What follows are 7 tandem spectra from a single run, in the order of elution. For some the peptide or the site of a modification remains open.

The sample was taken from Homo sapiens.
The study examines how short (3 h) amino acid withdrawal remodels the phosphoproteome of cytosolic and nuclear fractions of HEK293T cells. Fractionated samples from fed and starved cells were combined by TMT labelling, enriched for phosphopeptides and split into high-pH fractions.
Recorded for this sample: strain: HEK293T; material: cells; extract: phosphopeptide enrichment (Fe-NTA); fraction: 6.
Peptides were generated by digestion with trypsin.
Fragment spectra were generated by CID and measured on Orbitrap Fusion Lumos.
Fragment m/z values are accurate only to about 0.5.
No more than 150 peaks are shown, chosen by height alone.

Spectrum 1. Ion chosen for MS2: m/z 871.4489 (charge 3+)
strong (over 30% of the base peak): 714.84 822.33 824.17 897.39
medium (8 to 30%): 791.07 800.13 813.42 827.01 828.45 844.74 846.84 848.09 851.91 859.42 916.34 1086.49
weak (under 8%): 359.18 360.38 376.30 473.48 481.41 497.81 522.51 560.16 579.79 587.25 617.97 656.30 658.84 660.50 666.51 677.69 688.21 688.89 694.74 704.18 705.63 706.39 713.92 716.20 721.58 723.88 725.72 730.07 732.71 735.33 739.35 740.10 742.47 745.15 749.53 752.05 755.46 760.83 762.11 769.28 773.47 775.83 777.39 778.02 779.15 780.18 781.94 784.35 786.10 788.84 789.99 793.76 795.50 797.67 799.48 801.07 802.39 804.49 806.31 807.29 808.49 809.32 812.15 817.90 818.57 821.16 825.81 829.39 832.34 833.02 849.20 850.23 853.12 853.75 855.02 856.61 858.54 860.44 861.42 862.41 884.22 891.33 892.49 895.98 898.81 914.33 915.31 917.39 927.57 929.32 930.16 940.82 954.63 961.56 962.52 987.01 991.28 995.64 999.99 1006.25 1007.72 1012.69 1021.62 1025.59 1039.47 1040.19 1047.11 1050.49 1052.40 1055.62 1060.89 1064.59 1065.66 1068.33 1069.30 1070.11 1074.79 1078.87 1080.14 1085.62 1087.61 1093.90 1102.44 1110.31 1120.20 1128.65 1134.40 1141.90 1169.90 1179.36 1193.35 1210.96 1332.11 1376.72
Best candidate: (+229.16)-ENSQLDTS(+79.97)PPC(+57.02)LGGNK(+229.16)K(+229.16)
How sure: fairly high
Alternatives: none
Precursor error: -1.4 ppm; Measured neutral mass: 2611.325 Da
Assignments: 376.30 = y(1), 961.56 = y(5), 666.51 = y(8)++, 714.84 = y(9)++, 916.34 = b(6), 749.53 = y(10)-H3PO4++, 800.13 = y(11)-H3PO4++, 897.39 = y(12)-H2O++, 1021.62 = y(15)-H3PO4++, 1086.49 = b(8)-H3PO4, 777.39 = b(12)-H3PO4++, 1070.11 = b(16)-H3PO4++, 917.39 = b(6) 13C, 1087.61 = b(8)-H3PO4 13C

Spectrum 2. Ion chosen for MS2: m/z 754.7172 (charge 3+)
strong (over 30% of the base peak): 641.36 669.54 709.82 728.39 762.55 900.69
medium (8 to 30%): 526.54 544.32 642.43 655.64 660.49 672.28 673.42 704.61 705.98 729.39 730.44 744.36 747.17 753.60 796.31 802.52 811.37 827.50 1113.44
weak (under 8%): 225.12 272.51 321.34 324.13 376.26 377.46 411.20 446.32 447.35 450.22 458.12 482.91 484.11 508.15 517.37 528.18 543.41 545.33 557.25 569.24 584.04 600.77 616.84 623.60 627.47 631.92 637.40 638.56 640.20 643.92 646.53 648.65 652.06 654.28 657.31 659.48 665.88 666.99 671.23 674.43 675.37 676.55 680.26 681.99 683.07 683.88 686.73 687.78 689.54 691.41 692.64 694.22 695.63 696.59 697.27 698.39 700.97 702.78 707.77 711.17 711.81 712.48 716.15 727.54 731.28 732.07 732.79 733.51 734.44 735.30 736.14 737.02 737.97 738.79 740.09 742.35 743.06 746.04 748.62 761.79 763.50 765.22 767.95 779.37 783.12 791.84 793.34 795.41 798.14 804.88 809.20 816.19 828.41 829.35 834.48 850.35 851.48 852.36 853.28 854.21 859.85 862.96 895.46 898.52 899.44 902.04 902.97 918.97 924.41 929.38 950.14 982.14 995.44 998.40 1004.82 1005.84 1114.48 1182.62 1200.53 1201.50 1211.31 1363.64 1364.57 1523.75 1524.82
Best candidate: (+229.16)-VEVDGSLS(+79.97)DSHVSPPAK(+229.16)
How sure: medium
Alternatives: (+229.16)-VEVDGS(+79.97)LSDSHVSPPAK(+229.16) [very low]
The fragments leave the site open.
Measured neutral mass: 2261.130 Da
Assignments under the best match: 376.26 = y(1), 544.32 = y(3), 641.36 = y(4), 728.39 = y(5), 827.50 = y(6), 526.54 = y(8)++, 796.31 = y(13)++, 672.28 = b(4), 929.38 = b(7), 747.17 = y(13)-H3PO4++, 998.40 = b(8)-H3PO4, 1113.44 = b(9)-H3PO4, 1200.53 = b(10)-H3PO4, 669.54 = b(11)-H3PO4++, 1523.75 = b(13)-H3PO4, 762.55 = b(13)-H3PO4++, 802.52 = b(13)-H2O++, 811.37 = b(13)++ or b(14)-H3PO4++, 545.33 = y(3) 13C, 642.43 = y(4) 13C, 673.42 = b(4) 13C, 828.41 = y(6) 13C, 1114.48 = b(9)-H3PO4 13C, 1201.50 = b(10)-H3PO4 13C, 1524.82 = b(13)-H3PO4 13C

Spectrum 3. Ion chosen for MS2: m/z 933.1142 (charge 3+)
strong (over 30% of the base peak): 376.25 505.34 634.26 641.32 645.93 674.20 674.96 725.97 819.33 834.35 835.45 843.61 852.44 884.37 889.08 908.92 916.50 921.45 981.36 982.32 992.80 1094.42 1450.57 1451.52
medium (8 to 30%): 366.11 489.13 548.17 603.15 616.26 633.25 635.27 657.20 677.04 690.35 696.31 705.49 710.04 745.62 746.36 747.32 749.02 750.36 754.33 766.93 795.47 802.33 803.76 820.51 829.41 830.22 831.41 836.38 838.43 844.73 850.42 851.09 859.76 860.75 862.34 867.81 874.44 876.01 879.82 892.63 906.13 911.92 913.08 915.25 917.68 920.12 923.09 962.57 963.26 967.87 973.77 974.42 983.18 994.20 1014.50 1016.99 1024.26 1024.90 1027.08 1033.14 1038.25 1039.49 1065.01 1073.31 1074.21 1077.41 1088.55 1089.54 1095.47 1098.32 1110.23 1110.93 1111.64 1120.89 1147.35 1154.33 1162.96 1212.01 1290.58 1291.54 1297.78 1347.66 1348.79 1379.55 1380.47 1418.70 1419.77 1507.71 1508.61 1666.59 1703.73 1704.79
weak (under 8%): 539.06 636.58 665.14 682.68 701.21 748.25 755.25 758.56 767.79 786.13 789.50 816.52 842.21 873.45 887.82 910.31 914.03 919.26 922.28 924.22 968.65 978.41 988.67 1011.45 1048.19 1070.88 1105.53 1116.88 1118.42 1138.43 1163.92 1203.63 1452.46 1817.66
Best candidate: (+229.16)-QM(+15.99)NMS(+79.97)PPPGNAGPVIM(+15.99)SIEEK(+229.16)
How sure: medium
Alternatives: (+229.16)-QMNM(+15.99)S(+79.97)PPPGNAGPVIM(+15.99)SIEEK(+229.16) [very low]
The fragments leave the site open.
Measured neutral mass: 2796.321 Da
Assignments under the best match: 376.25 = y(1), 505.34 = y(2), 634.26 = y(3), 747.32 = y(4), 834.35 = y(5), 981.36 = y(6), 1094.42 = y(7), 1290.58 = y(9), 645.93 = y(9)++, 1347.66 = y(10), 674.20 = y(10)++, 1418.70 = y(11), 710.04 = y(11)++, 766.93 = y(12)++, 795.47 = y(13)++, 892.63 = y(15)++, 750.36 = b(4), 1014.50 = b(6), 1379.55 = b(10), 690.35 = b(10)++, 1450.57 = b(11), 725.97 = b(11)++, 1507.71 = b(12), 1703.73 = b(14), 852.44 = b(14)++, 908.92 = b(15)++, 616.26 = y(3)-H2O, 816.52 = y(5)-H2O, 819.33 = b(5)-H3PO4, 916.50 = b(6)-H3PO4, 641.32 = b(10)-H3PO4++, 677.04 = b(11)-H3PO4++, 705.49 = b(12)-H3PO4++, 754.33 = b(12)++ or b(13)-H3PO4++, 843.61 = b(14)-H2O++ or y(14)++, 1147.35 = y(19)++ or b(19)++, 635.27 = y(3) 13C, 748.25 = y(4) 13C, 820.51 = b(5)-H3PO4 13C, 982.32 = y(6) 13C, 1095.47 = y(7) 13C, 1348.79 = y(10) 13C, 1380.47 = b(10) 13C, 1419.77 = y(11) 13C, 1451.52 = b(11) 13C, 1508.61 = b(12) 13C, 1704.79 = b(14) 13C

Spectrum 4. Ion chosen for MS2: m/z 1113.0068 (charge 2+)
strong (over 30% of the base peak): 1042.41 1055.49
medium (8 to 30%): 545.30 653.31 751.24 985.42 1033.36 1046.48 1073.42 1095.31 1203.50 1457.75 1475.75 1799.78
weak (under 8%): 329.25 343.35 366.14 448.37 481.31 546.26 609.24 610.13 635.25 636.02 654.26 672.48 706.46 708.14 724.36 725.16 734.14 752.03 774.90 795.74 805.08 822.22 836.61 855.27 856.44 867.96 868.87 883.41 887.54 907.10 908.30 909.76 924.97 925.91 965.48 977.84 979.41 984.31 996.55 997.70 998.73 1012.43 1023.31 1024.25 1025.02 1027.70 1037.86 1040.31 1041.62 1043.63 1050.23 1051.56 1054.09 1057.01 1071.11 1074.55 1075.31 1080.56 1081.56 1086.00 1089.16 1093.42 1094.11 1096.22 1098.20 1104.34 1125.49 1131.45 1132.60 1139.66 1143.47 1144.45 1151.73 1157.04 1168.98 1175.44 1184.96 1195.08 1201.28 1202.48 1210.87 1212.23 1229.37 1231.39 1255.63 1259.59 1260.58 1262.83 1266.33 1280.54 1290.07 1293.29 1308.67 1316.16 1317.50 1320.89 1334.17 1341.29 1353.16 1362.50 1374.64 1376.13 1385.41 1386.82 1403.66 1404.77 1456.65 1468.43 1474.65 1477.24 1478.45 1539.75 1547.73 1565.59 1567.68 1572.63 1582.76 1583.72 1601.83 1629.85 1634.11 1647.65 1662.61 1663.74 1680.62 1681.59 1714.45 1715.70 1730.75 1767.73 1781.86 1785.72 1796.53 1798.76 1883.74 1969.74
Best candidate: (+229.16)-ISDYFEFAGGSAPGTS(+79.97)PGR
How sure: medium
Alternatives: (+229.16)-ISDYFEFAGGSAPGT(+79.97)SPGR [very low]
The fragments leave the site open.
Measured neutral mass: 2223.999 Da
Assignments under the best match: 329.25 = y(3), 751.24 = y(7), 822.22 = y(8), 1023.31 = y(11), 1680.62 = y(16), 545.30 = b(3), 708.14 = b(4), 855.27 = b(5), 984.31 = b(6), 1131.45 = b(7), 1202.48 = b(8), 1259.59 = b(9), 1403.66 = b(11), 1474.65 = b(12), 653.31 = y(7)-H3PO4, 996.55 = y(12)-H3PO4, 1143.47 = y(13)-H3PO4, 1456.65 = b(12)-H2O, 1798.76 = b(16)-H3PO4, 546.26 = b(3) 13C, 997.70 = y(12)-H3PO4 13C, 1024.25 = y(11) 13C, 1132.60 = b(7) 13C

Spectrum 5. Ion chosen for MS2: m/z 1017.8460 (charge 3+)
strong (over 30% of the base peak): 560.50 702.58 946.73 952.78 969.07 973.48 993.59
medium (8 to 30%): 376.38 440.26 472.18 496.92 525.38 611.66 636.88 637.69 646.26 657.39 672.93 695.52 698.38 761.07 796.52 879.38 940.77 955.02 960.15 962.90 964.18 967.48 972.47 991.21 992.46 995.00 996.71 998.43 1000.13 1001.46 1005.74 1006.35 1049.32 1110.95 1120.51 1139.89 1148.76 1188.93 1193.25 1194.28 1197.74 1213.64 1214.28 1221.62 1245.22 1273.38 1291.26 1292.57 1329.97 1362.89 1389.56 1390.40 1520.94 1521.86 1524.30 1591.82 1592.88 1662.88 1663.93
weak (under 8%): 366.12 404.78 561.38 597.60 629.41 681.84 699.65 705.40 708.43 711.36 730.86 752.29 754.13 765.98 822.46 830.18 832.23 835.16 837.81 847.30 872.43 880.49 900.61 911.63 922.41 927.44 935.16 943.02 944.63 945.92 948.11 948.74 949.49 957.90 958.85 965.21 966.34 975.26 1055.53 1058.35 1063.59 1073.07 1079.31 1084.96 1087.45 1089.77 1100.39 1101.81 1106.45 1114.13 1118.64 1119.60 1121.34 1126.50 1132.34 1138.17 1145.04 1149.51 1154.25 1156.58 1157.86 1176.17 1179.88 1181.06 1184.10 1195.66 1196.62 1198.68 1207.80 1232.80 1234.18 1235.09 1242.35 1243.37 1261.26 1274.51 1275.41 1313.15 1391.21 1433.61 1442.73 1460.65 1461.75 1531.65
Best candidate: (+229.16)-ELPPAAAIGATSLVAAPHSS(+79.97)SSS(+79.97)PSK(+229.16)
How sure: very low
Alternatives: (+229.16)-ELPPAAAIGATSLVAAPHS(+79.97)SSSS(+79.97)PSK(+229.16) [very low]; (+229.16)-ELPPAAAIGATSLVAAPHSSS(+79.97)SS(+79.97)PSK(+229.16) [very low]; (+229.16)-ELPPAAAIGATSLVAAPHSSSS(+79.97)S(+79.97)PSK(+229.16) [very low]
The fragments leave the site open.
Measured neutral mass: 3050.516 Da
Assignments under the best match: 376.38 = y(1), 560.50 = y(3), 1292.57 = y(9), 1389.56 = y(10), 695.52 = y(10)++, 1460.65 = y(11), 1531.65 = y(12), 472.18 = b(2), 879.38 = b(7), 1120.51 = b(10), 1221.62 = b(11), 1520.94 = b(14), 761.07 = b(14)++, 1591.82 = b(15), 1662.88 = b(16), 1119.60 = b(21)++, 629.41 = y(4)-H3PO4, 1433.61 = y(12)-H3PO4, 952.78 = y(17)-H3PO4++, 702.58 = b(13)-H2O++, 1197.74 = b(23)-H3PO4++, 992.46 = b(8) or b(19)++, 1193.25 = y(23)-H3PO4++ or y(22)++, 561.38 = y(3) 13C, 1121.34 = b(10) 13C, 1390.40 = y(10) 13C, 1521.86 = b(14) 13C, 1592.88 = b(15) 13C, 1663.93 = b(16) 13C

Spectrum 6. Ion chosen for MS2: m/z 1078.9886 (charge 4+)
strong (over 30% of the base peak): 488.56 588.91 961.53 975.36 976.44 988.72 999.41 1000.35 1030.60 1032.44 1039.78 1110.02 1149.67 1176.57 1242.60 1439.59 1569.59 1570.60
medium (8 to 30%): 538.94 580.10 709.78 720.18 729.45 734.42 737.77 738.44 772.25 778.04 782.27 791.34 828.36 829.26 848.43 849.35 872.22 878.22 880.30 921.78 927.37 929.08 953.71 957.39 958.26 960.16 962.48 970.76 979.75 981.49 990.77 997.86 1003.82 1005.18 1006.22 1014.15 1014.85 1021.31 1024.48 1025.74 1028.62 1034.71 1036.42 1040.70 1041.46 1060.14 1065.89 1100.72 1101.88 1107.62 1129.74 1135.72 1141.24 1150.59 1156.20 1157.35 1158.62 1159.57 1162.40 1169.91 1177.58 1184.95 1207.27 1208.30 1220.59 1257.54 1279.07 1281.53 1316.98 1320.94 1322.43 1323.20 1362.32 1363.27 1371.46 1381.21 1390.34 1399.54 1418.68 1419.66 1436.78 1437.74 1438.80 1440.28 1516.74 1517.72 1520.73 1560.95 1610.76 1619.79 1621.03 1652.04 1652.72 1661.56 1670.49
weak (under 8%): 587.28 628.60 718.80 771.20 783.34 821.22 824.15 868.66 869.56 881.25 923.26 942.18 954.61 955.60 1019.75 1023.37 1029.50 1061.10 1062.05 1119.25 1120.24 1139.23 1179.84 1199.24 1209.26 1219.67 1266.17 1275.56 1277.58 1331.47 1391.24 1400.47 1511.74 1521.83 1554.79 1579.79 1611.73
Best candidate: (+229.16)-QTQFGGLNTPYPGGLNT(+79.97)PYPGGMTPGLMT(+79.97)PGTGELDMR
How sure: low
Alternatives: (+229.16)-QTQFGGLNTPYPGGLNT(+79.97)PYPGGMT(+79.97)PGLMTPGTGELDMR [very low]; (+229.16)-QTQFGGLNTPYPGGLNTPYPGGMT(+79.97)PGLMT(+79.97)PGTGELDMR [very low]; (+229.16)-QTQFGGLNTPYPGGLNTPY(+79.97)PGGMTPGLMT(+79.97)PGTGELDMR [very low]
The fragments leave the site open.
Measured neutral mass: 4311.925 Da
Assignments under the best match: 720.18 = y(6), 821.22 = y(7), 878.22 = y(8), 975.36 = y(9), 1554.79 = y(14), 999.41 = y(19)++, 1129.74 = y(21)++, 1362.32 = y(25)++, 1439.59 = y(27)++, 1520.73 = y(28)++, 1569.59 = y(29)++, 587.28 = b(3), 734.42 = b(4), 791.34 = b(5), 848.43 = b(6), 961.53 = b(7), 1176.57 = b(9), 588.91 = b(9)++, 1436.78 = b(11), 1207.27 = b(20)++, 957.39 = y(9)-H2O, 1511.74 = y(28)-H2O++, 1418.68 = b(11)-H2O, 1516.74 = b(12)-NH3, 1110.02 = b(19)-H3PO4++, 1149.67 = b(19)-H2O++, 1331.47 = b(24)-H3PO4++, 1419.66 = b(11)-NH3 or b(25)-H2O++, 1619.79 = y(30)++ or a(14), 849.35 = b(6) 13C, 962.48 = b(7) 13C, 976.44 = y(9) 13C, 1177.58 = b(9) 13C, 1437.74 = b(11) 13C, 1517.72 = b(12)-NH3 13C

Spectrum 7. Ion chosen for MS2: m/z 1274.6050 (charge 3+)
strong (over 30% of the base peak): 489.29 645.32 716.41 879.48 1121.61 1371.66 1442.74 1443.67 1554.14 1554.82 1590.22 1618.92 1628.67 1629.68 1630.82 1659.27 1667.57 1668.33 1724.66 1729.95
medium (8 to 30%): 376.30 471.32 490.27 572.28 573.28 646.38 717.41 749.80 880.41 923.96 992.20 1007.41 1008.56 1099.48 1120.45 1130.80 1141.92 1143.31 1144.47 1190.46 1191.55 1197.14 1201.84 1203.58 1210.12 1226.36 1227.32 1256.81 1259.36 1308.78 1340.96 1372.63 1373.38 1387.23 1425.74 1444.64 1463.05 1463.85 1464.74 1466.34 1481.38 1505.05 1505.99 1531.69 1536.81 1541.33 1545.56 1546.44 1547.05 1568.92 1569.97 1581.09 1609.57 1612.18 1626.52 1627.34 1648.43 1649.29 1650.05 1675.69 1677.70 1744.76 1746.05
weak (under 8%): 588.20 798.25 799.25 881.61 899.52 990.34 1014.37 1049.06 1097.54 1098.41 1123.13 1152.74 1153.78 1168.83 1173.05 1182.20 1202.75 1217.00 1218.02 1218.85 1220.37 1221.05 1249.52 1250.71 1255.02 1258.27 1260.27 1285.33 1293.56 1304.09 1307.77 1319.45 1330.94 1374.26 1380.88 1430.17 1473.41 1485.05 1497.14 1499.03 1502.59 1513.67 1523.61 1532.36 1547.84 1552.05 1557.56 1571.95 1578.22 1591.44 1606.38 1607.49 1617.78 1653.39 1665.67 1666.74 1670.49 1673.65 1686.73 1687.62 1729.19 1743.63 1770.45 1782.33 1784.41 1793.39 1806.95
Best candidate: (+229.16)-LGATPETDEDLAWDSDNDSSSS(+79.97)VLQYAGVLK(+229.16)
How sure: very low
Alternatives: (+229.16)-LGATPETDEDLAWDS(+79.97)DNDSSSSVLQYAGVLK(+229.16) [very low]; (+229.16)-LGATPETDEDLAWDSDNDSSS(+79.97)SVLQYAGVLK(+229.16) [very low]; (+229.16)-LGATPETDEDLAWDSDNDSS(+79.97)SSVLQYAGVLK(+229.16) [very low]
The fragments leave the site open.
Measured neutral mass: 3820.793 Da
Assignments under the best match: 376.30 = y(1), 489.29 = y(2), 645.32 = y(4), 716.41 = y(5), 879.48 = y(6), 1007.41 = y(7), 1097.54 = y(18)++, 1190.46 = y(19)++, 572.28 = b(4), 899.52 = b(7), 1371.66 = b(11), 1442.74 = b(12), 1628.67 = b(13), 1554.14 = b(26)++, 1667.57 = b(29)++, 1744.76 = y(14)-H2O, 1463.05 = b(25)-H2O++, 471.32 = b(3) or y(2)-H2O, 1568.92 = b(28)-H3PO4++ or y(26)-NH3++, 490.27 = y(2) 13C, 573.28 = b(4) 13C, 646.38 = y(4) 13C, 717.41 = y(5) 13C, 880.41 = y(6) 13C, 1008.56 = y(7) 13C, 1372.63 = b(11) 13C